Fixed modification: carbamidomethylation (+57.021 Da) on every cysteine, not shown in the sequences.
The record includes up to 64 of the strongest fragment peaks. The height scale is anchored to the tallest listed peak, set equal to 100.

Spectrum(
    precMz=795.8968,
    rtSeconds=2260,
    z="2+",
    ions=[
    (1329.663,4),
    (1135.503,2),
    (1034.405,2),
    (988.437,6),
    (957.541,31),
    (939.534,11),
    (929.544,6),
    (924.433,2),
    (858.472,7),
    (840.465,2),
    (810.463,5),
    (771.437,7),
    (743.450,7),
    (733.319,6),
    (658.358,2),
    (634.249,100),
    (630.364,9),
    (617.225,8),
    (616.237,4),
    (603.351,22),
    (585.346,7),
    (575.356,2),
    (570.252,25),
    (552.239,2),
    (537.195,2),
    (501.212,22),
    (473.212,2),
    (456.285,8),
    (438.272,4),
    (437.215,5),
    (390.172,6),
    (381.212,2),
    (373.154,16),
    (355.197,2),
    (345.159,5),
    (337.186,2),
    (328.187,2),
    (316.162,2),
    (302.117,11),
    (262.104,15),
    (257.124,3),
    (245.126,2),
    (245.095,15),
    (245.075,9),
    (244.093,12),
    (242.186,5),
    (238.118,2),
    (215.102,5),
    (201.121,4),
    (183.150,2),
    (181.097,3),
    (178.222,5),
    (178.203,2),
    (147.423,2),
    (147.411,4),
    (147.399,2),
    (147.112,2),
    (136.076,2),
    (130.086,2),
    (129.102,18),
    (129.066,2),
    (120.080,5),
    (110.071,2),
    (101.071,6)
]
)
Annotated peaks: y2 +QD at 262.104, y5 +M(ox)GA at 537.195, y6 +P at 634.249, y7 +V at 733.319, y10 +PAS at 988.437, y11 +F at 1135.503, b2 +VD at 215.102, b3 +L at 328.187, b4 +K at 456.285, b5 +F at 603.351, b7 +PA at 771.437, b8 +S at 858.472, b9 +V at 957.541, y2-H2O at 244.093, y2-NH3 at 245.075, y6-CH4SO at 570.252, y6-H2O at 616.237, y6-NH3 at 617.225, y10-CH4SO at 924.433, b4-H2O at 438.272, b5-H2O at 585.346, b8-H2O at 840.465, b9-H2O at 939.534, a5 at 575.356, a7 at 743.450, a9 at 929.544, int. GA at 129.066, int. LK at 242.186, int. PM(ox) at 245.095, int. FP at 245.126, int. GAQ at 257.124, int. PM(ox)G at 302.117, int. FPA at 316.162, int. PASV at 355.197, int. PM(ox)GA at 373.154, int. PM(ox)GAQ at 501.212, imm. Q at 101.071, imm. F at 120.080
Peptide call: VDLKFPASVPM(ox)GAQD - very high, 99%
PTMs: oxidation on M11
Molecular formula: C70H111N17O23S
Calculated mass: 1589.7759 Da
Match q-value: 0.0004

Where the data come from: The sample: run type: standard; material: synthetic tryptic peptide pool. The spectra come from Orbitrap Fusion ETD, and fragmentation was by HCD. Sample: chemically synthesised peptides.